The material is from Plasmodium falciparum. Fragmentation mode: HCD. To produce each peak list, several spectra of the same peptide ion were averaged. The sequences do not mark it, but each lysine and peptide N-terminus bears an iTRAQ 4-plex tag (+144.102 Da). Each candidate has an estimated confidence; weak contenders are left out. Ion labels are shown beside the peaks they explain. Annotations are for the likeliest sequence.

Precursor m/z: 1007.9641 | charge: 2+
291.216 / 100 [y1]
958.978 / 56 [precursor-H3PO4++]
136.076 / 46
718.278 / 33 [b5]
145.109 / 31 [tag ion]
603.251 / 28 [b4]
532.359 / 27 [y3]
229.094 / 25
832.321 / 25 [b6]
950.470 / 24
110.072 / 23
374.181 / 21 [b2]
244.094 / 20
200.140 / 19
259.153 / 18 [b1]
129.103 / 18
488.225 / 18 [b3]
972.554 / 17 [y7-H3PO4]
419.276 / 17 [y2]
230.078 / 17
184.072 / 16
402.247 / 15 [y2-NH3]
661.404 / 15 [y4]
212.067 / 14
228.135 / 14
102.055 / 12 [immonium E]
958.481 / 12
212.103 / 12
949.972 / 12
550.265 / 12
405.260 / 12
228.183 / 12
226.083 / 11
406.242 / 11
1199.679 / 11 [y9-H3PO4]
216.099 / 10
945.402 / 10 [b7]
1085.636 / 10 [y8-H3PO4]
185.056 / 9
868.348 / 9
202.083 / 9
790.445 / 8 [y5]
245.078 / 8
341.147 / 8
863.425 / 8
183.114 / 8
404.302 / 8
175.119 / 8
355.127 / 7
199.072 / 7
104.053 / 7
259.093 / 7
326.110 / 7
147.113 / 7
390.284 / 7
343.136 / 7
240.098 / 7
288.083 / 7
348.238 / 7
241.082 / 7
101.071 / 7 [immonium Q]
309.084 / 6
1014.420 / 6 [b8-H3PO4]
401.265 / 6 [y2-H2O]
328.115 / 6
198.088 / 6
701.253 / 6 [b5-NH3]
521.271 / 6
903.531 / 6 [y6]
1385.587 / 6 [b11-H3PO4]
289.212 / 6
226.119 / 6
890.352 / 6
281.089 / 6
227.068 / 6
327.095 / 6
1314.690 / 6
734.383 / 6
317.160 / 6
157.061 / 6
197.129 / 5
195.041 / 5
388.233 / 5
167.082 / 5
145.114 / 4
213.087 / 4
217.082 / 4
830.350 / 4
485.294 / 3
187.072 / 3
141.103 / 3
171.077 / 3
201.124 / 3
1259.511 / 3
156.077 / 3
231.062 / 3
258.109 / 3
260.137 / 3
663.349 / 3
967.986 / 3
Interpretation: NDNDDNIS[Phospho]LEELQK
Posterior probability: 0.99
PTMs: phosphorylation on S8
Molecular formula: C74[13C]6H132N21[15N]2O35P
Calculated mass: 2013.9136 Da
Intensity explained: 44%
Backbone bonds with an ion: 13 of 13